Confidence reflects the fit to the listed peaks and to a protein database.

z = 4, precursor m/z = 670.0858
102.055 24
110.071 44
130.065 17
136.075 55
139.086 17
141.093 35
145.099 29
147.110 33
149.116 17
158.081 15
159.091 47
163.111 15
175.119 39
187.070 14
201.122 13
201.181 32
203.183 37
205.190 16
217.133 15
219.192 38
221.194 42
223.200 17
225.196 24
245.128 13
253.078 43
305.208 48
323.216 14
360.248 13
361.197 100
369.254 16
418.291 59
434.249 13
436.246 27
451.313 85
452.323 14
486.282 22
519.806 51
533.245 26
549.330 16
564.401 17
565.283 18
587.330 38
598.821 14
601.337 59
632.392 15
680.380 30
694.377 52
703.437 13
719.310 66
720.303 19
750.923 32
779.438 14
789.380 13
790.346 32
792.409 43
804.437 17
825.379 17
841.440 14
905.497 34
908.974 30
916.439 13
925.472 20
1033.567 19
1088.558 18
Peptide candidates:
- (itraq8)-K(itraq8)WDYWLGGSDAAGEGDWR, probability 0.99
PTMs: an iTRAQ 8-plex tag on the N-terminus and an iTRAQ 8-plex tag on K1; Formula: C108[13C]14H173N31[15N]2O35; Calculated monoisotopic mass: 2676.3182 Da; Bonds covered: 12 of 17; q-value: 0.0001; Source protein: C-type lectin domain-containing protein (C7M84_018752, A0A423SGI0); Position in protein: 779-796; Taxon: Penaeus vannamei
Ion assignments:
102.055 → E immonium
136.075 → Y immonium
159.091 → W immonium
175.119 → y1
361.197 → y2
369.254 → b1(2+)
519.806 → b3(2+)
533.245 → y4
601.337 → b4(2+)
694.377 → b5(2+)
719.310 → y6
750.923 → b6(2+)
779.438 → b7(2+)
790.346 → y7
908.974 → b10(2+)

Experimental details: Source organism: Penaeus vannamei. Digested with trypsin. Acquisition instrument: Q Exactive HF.